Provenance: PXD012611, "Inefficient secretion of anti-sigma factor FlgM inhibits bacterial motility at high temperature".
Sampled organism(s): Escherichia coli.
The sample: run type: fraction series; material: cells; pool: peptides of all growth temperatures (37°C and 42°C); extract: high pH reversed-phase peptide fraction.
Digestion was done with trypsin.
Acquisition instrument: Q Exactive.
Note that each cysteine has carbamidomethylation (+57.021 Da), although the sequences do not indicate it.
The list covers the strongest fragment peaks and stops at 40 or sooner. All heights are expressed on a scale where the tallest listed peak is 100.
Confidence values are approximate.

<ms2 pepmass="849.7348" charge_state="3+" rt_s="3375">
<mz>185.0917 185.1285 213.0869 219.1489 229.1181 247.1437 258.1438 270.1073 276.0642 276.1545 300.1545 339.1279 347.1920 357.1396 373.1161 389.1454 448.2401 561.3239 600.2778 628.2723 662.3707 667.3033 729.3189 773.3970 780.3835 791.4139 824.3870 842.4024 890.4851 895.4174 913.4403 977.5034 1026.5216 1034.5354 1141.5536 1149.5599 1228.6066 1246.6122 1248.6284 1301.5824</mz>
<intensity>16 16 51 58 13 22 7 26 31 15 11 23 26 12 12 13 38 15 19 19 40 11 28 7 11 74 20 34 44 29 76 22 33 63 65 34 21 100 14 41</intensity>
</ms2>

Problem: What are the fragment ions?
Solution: [(185.0917, "int PD-CO"), (185.1285, "int LA"), (213.0869, "int PD"), (219.1489, "a2"), (229.1181, "int LD"), (247.1437, "b2"), (258.1438, "y2-H2O"), (270.1073, "int PDG"), (276.0642, "int DC"), (276.1545, "y2"), (300.1545, "int ALD"), (347.1920, "y3"), (357.1396, "int PDGS"), (373.1161, "int DCP"), (389.1454, "int LDC"), (448.2401, "y4"), (561.3239, "y5"), (600.2778, "a5"), (628.2723, "b5"), (662.3707, "y6"), (729.3189, "b6"), (773.3970, "y7-H2O"), (791.4139, "y7"), (824.3870, "b7-H2O"), (842.4024, "b7"), (890.4851, "y8"), (913.4403, "b8"), (1026.5216, "b9"), (1034.5354, "y10"), (1141.5536, "b10"), (1149.5599, "y11"), (1228.6066, "y12-H2O"), (1246.6122, "y12"), (1301.5824, "b11")]

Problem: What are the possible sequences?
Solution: FVDEHTLALDCPDGSVETLTAEK, probability 99%

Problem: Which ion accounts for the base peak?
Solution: The signal at m/z 1246.6122 is annotated y12: the last 12 residues (PDGSVETLTAEK), charge 1+.